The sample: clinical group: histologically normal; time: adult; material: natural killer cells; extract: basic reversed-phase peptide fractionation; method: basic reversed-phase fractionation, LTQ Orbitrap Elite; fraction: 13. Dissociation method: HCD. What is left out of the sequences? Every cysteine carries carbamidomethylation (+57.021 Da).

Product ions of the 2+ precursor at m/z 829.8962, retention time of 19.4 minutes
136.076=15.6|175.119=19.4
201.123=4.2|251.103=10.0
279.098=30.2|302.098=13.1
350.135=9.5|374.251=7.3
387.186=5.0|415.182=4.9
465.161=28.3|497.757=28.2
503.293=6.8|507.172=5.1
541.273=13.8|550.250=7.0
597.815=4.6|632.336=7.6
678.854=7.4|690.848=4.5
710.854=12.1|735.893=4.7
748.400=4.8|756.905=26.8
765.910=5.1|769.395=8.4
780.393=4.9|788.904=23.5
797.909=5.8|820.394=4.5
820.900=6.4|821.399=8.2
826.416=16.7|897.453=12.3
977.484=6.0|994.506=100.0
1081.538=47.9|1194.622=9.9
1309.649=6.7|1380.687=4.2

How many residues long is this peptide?
Residue count: 15.

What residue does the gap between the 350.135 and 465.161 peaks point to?
It works out to 115.026, which fits aspartate (D) (residue mass 115.027).

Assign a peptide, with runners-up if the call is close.
YDADLSPAGHEEAKR
P(correct): 0.99
Other possibilities: n/a

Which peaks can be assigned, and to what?
imm(Y) at 136.08, y1 at 175.12, internal LS at 201.12, a2 at 251.10, b2 at 279.10, internal DAD at 302.10, b3 at 350.14, y3 at 374.25, internal ADLS at 387.19, internal DADL at 415.18, b4 at 465.16, y9^2+ at 497.76, y4 at 503.29, y10^2+ at 541.27, y11^2+ at 597.82, y5 at 632.34, y13^2+ at 690.85, y6 at 769.40, y7 at 826.42, y8 at 897.45, y9-17 at 977.48, y9 at 994.51, y10 at 1081.54, y11 at 1194.62, y12 at 1309.65, y13 at 1380.69

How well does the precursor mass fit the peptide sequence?
We calculate m/z 829.8921, so the error is +5.0 ppm.

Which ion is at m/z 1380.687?
The ion y13 gives the peak at m/z 1380.687; it corresponds to the last 13 residues (ADLSPAGHEEAKR), charge 1+.